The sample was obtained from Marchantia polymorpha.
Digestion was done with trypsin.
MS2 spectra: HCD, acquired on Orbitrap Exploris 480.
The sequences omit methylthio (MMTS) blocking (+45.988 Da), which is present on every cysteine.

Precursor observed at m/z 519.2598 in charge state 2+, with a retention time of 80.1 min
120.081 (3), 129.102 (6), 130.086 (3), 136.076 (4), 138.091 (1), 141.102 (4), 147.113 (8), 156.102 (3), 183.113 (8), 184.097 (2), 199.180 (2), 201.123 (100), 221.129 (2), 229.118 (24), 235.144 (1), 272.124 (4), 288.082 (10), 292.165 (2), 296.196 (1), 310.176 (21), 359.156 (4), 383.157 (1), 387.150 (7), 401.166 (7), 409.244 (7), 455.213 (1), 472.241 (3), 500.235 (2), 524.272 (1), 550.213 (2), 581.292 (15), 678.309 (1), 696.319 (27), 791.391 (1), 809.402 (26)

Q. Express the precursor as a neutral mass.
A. With 1.00728 as the proton mass, (m/z − 1.00728) × 2 = 1036.505 Da.

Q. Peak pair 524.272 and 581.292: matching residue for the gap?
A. The residue matching the gap of 57.020 is glycine (G), residue mass 57.021.

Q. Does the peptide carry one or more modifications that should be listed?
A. Negative.

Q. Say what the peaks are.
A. y1 = 147.11; y2 = 310.18; y3 = 409.24; y4 = 524.27; y5 = 581.29; y6 = 696.32; y7 = 809.40; b2 = 229.12; y1-H2O = 129.10; y1-NH3 = 130.09; y2-H2O = 292.17; y6-H2O = 678.31; y7-H2O = 791.39; a2 = 201.12; int. GDV = 272.12; int. DGD = 288.08; int. DGDV = 387.15; int. LDGD = 401.17; imm Y = 136.08

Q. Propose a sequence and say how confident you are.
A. DLLDGDVYK (99%)

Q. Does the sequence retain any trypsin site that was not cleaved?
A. None were missed.

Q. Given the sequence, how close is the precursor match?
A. Calculated m/z 519.2611 implies an error of -2.5 ppm.

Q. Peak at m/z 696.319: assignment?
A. The peak at m/z 696.319 is y6: the last 6 residues (DGDVYK), charge 1+.